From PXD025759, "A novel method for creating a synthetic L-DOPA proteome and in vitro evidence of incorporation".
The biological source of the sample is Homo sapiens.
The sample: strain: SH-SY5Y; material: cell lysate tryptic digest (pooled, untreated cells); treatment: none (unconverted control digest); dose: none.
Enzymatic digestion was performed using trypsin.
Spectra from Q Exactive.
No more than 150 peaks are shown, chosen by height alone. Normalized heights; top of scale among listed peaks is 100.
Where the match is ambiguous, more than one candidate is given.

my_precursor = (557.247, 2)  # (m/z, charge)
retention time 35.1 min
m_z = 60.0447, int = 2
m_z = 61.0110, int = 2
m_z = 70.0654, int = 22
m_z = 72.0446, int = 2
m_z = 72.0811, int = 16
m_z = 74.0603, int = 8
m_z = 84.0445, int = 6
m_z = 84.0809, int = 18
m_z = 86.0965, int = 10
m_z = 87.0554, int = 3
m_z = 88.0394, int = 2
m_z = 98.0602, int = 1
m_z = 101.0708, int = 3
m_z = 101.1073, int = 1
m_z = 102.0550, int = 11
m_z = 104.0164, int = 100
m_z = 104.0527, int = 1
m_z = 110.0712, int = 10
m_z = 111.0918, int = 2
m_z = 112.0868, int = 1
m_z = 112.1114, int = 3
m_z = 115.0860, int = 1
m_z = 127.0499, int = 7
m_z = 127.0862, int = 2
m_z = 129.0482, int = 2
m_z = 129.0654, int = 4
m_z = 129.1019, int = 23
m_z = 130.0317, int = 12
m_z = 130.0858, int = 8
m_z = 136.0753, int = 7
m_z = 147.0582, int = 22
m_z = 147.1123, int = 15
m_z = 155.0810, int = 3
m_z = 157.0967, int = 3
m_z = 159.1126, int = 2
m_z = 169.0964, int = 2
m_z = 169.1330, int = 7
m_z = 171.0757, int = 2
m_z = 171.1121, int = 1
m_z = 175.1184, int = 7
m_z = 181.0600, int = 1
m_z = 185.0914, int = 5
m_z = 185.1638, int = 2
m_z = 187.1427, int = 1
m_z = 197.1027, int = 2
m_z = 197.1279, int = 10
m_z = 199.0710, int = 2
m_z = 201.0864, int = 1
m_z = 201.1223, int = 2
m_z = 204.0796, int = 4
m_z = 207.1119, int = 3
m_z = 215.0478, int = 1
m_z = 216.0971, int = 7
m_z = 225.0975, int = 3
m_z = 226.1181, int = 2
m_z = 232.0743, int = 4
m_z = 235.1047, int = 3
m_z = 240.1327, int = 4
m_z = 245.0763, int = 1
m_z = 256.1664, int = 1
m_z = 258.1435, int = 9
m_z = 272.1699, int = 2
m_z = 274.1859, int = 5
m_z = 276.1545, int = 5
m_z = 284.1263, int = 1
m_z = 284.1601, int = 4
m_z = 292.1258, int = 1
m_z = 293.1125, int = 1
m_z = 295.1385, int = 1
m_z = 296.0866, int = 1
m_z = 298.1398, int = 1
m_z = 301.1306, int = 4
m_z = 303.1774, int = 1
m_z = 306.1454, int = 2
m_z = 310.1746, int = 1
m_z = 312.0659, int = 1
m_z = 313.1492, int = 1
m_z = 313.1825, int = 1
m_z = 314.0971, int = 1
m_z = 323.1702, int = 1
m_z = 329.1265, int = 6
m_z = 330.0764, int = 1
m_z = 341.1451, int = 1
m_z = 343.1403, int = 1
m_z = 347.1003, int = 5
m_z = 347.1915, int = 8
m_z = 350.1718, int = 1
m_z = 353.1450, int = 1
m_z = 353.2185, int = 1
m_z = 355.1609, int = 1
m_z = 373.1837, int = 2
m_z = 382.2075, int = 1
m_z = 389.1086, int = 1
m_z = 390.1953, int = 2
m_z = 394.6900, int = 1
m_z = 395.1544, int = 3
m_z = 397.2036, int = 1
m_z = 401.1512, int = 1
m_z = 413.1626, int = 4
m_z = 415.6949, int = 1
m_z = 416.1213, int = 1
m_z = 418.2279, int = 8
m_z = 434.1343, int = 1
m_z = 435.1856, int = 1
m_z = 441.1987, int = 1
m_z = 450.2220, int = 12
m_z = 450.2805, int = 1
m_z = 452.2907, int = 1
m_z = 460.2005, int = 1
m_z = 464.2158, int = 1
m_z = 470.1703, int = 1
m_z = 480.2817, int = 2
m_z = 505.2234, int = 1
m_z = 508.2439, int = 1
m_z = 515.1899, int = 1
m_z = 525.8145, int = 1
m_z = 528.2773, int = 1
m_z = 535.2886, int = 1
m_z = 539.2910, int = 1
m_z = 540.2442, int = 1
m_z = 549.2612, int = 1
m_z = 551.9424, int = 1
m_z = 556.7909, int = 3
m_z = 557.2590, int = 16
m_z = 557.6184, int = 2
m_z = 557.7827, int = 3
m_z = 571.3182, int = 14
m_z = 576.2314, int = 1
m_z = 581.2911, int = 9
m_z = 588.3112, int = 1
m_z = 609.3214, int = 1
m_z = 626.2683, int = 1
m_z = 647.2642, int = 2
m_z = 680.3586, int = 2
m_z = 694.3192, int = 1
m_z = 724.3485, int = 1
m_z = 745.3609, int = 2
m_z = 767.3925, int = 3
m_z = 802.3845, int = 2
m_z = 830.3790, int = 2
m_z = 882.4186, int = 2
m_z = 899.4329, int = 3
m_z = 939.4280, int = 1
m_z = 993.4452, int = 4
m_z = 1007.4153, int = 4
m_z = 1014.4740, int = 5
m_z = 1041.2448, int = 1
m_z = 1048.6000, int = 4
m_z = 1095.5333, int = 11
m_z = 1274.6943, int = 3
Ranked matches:
1) C[+71.0371]GDSVYAAEK (firm, 99%)
Modifications: propionamide on C1
Elemental formula: C46H72N12O18S
Monoisotopic mass: 1112.4808 Da
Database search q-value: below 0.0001
Organism: Homo sapiens
Measured neutral mass: 1112.479 Da
Identified fragments: imm(S) (60.0447); imm(V) (72.0811); imm(E-H2O) (84.0445); imm(K-NH3) (84.0809); imm(D) (88.0394); imm(K) (101.1073); imm(E) (102.0550); y1-H2O (129.1019); y1-NH3 (130.0858); imm(Y) (136.0753); a1 (147.0582); y1 (147.1123); a2 (204.0796); b2 (232.0743); y2-H2O (258.1435); y2 (276.1545); internal YAA (306.1454); b3 (347.1003); y3 (347.1915); internal SVY (350.1718); b4-H2O (416.1213); y4 (418.2279); b4 (434.1343); internal YAAE (435.1856); b5-H2O (515.1899); y5 (581.2911); y6 (680.3586); y7 (767.3925); y8 (882.4186)
Likely co-fragmented peptide: TNPGC[+71.0371]PAEVR, 2+, precursor 557.77. Ions: y1 (175.1184); b2 (216.0971); y2 (274.1859); b3 (313.1492); y5 (571.3182); y6 (745.3609); y7 (802.3845); y8 (899.4329)